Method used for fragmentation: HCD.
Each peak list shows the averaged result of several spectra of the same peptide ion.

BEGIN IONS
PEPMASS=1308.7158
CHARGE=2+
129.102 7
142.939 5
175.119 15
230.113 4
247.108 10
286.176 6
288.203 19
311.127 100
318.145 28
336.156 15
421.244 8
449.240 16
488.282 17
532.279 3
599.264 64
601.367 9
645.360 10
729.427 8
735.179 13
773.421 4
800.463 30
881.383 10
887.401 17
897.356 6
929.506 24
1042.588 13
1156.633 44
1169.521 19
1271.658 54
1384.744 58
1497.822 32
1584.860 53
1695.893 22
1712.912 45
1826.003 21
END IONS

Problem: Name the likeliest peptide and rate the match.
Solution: YTALLTQIQSLIDNLEAQLAEIR
Conf.: confident

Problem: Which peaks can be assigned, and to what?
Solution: 1384.744 (y12), 1271.658 (y11), 1584.860 (y14), 1712.912 (y15), 1156.633 (y10), 1497.822 (y13), 800.463 (y7), 318.145 (b3-H2O), 929.506 (y8), 1695.893 (y15-NH3), 1826.003 (y16), 288.203 (y2), 488.282 (y4), 449.240 (b4), 175.119 (y1), 336.156 (b3), 1042.588 (y9), 645.360 (b6-H2O), 247.108 (b2-H2O), 601.367 (y5), 729.427 (y6), 421.244 (a4), 286.176 (internal TAL), 230.113 (internal TQ), 773.421 (b7-H2O)

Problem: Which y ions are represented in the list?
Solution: y1, y2, y4, y5, y6, y7, y8, y9, y10, y11, y12, y13, y14, y15 and y16.